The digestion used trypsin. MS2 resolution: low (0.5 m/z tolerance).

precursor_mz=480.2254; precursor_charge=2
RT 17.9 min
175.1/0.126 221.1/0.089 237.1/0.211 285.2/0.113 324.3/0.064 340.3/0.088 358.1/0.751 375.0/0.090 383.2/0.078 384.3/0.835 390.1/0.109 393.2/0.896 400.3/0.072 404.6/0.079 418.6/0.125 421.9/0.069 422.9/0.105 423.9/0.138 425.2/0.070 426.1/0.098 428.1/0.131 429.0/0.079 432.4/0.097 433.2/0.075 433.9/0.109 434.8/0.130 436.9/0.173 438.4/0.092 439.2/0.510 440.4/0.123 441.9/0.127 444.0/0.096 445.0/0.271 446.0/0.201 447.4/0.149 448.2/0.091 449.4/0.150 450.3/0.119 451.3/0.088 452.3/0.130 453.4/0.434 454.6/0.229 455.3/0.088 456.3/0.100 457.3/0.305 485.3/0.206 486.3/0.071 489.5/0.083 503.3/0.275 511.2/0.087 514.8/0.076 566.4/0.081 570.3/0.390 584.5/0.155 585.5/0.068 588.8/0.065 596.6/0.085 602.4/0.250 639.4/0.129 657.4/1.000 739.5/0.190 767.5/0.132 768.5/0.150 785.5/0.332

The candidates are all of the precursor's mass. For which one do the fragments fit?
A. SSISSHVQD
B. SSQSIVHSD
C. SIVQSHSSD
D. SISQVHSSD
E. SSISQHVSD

The answer is B.

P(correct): 98%
Peaks accounted for: y6 (657.4), y7²⁺ (393.2), y3 (358.1), y5 (570.3), y7 (785.5), y4 (457.3), b5 (503.3), b6 (602.4), b5-H2O (485.3), b7 (739.5), y8²⁺ (436.9), y6-H2O (639.4), b2 (175.1), b3-H2O (285.2), b4 (390.1), y2 (221.1)